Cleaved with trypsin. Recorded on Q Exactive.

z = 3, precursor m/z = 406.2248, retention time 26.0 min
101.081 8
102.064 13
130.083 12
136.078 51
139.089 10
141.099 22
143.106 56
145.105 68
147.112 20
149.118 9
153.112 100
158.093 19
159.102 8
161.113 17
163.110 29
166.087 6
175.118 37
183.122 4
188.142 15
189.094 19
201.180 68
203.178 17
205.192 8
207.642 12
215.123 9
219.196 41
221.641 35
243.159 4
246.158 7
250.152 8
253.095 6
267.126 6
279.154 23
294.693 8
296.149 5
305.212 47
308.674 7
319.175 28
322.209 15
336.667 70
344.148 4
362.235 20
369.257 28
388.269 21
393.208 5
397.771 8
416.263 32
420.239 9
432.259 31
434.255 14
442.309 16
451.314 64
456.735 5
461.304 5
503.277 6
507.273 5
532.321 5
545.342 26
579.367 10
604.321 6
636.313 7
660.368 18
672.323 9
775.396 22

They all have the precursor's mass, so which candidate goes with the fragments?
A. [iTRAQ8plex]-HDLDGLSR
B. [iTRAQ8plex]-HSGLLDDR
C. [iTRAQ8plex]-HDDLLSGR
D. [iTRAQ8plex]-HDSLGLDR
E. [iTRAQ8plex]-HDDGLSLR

C. b and y ions that find a matching peak: 7 for A, 3 for B, 11 for C, 5 for D and 8 for E.

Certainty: secure
Ion assignments: y1-NH3 = 158.09 | y1 = 175.12 | b1++ = 221.64 | b2++ = 279.15 | whole tag = 305.21 | y3 = 319.18 | b3++ = 336.67 | internal-DDL = 344.15 | b4++ = 393.21 | y4 = 432.26 | y5 = 545.34 | y6 = 660.37 | b3 = 672.32 | y7 = 775.40